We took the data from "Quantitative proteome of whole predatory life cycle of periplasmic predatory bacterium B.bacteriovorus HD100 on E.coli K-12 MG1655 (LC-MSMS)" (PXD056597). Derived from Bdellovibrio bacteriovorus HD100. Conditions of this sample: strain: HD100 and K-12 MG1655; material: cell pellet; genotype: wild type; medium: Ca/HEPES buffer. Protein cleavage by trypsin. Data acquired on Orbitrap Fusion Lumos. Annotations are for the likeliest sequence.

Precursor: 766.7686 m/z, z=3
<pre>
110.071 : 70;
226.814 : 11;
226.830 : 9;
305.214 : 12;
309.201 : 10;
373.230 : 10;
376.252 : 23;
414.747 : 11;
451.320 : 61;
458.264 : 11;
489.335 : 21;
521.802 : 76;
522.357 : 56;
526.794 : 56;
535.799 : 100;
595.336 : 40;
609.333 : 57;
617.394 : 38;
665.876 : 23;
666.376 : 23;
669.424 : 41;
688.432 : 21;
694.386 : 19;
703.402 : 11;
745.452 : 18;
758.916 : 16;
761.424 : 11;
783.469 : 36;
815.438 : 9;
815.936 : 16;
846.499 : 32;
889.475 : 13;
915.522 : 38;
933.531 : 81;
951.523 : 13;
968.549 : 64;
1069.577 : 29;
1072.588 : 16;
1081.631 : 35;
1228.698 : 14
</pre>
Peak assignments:
451.320 y1+ +K(+304.21)
522.357 y2+ +A
669.424 y3+ +F
783.469 y4+ +N
968.549 y6+ +GQ
1081.631 y7+ +L
1228.698 y8+ +F
376.252 b1+ +(+304.21)-A
489.335 b2+ +L
617.394 b3+ +Q
688.432 b4+ +A
745.452 b5+ +G
846.499 b6+ +T
933.531 b7+ +S
535.799 b8++ +H
609.333 b9++ +F
665.876 b10++ +L
694.386 b11++ +G
815.438 b13++ +QN
951.523 y6-NH3+
915.522 b7-H2O+
526.794 b8-H2O++
110.071 immonium H
305.214 tag ion
666.376 b10++ isotope
815.936 b13++ isotope
Possible sequences:
#1 (+304.21)-ALQAGTSHFLGQNFAK(+304.21) (prob. 99%)
Calculated monoisotopic mass: 2297.2777 Da; Protein match: Proline--tRNA ligase (proS, Q6MIW2); Species: Bdellovibrio bacteriovorus; Residues whose order the peaks leave open: none